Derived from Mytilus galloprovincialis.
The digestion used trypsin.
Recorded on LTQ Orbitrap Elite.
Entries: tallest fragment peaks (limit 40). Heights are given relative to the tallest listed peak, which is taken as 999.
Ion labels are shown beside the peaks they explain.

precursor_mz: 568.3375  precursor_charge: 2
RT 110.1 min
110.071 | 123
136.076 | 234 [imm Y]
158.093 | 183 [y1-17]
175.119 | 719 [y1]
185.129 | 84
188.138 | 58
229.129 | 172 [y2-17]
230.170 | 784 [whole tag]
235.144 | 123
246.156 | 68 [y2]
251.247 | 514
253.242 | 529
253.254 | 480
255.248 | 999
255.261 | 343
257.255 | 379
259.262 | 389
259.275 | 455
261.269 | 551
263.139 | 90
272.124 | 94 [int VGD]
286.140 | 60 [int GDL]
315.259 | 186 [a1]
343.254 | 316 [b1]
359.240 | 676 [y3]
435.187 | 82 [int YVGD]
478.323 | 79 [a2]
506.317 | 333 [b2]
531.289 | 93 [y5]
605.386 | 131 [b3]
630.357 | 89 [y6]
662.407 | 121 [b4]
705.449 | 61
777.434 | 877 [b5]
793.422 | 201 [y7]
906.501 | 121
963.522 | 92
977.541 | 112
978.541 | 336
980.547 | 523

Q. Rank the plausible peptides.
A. [TMT6plex]-LYVGDLAR, 99%

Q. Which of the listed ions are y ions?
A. y1, y2, y3, y5, y6 and y7.

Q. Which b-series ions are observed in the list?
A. b1, b2, b3, b4 and b5.

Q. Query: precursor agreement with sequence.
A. Computed m/z 568.3373, giving +0.4 ppm error.